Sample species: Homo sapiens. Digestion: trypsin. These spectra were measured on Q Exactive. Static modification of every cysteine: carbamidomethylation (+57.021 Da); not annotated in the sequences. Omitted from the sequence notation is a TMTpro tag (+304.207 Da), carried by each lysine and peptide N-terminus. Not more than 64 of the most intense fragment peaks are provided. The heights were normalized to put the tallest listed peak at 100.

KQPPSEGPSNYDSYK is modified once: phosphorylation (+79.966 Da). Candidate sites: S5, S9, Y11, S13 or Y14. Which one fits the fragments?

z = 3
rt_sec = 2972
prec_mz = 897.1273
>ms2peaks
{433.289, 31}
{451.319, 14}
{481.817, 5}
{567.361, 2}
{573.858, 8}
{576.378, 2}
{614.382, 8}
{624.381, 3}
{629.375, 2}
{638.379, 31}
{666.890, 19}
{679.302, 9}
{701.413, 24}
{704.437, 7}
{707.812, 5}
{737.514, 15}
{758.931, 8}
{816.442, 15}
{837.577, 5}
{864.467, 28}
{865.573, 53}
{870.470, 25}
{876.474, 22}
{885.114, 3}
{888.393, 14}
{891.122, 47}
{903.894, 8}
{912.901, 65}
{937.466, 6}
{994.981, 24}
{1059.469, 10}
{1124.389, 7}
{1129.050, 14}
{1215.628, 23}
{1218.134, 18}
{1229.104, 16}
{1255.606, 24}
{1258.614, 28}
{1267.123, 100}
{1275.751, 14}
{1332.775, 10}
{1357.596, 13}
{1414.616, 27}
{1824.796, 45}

Y11 is the modified position, so the peptide reads KQPPSEGPSNY[+79.9663]DSYK. What is seen for b9++ at 758.931 and y5 at 1059.469 fits Y11 and does not fit S9. Fits Y11, not S13: y3 at 701.413, y4 at 816.442 and b12++ at 994.981. Localization to Y11 is in line with y3 at 701.413, y4 at 816.442 and b12++ at 994.981; localization to Y14 is not.

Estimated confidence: 99%
Matched peaks: 433.29: b2++, 451.32: y1, 481.82: b3++, 573.86: b5++, 614.38: y2, 629.38: b6-H2O++, 638.38: b6++, 666.89: b7++, 679.30: y8++, 701.41: y3, 707.81: y9++, 737.51: b1, 758.93: b9++, 816.44: y4, 837.58: a2, 864.47: p-H3PO4+++, 865.57: b2, 891.12: p-H2O+++, 903.89: y13-H2O++, 912.90: y13++, 937.47: b11++, 994.98: b12++, 1059.47: y5, 1275.75: b6, 1332.78: b7, 1357.60: y8, 1414.62: y9, 1824.80: y13